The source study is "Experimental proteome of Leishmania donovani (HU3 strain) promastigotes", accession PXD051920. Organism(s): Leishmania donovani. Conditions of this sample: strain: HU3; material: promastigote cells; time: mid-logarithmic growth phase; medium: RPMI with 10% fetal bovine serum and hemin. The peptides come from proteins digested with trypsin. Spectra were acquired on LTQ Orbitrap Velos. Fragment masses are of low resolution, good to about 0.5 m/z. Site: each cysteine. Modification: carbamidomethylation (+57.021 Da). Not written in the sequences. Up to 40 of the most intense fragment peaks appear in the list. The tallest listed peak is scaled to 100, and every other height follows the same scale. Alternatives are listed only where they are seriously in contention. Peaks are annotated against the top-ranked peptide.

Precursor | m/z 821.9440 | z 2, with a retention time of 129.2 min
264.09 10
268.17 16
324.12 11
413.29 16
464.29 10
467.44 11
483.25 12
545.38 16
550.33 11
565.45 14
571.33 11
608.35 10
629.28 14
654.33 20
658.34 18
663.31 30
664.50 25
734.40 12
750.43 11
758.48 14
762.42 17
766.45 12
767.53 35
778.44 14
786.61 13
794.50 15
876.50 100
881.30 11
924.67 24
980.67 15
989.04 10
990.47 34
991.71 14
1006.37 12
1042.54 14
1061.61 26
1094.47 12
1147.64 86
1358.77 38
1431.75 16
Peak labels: y8+ = 876.50; y11+ = 1147.64; b8+ = 767.53; y6+ = 663.31; b7+ = 654.33; y7+ = 762.42; b3-H2O+ = 268.17; b10+ = 980.67; y10-H2O+ = 1042.54; y11-H2O++ or b6-H2O+ = 565.45; b8-NH3+ = 750.43
Top candidate: GN(deam)LPISAINVNDSVTK, 0.50 / other, 0.50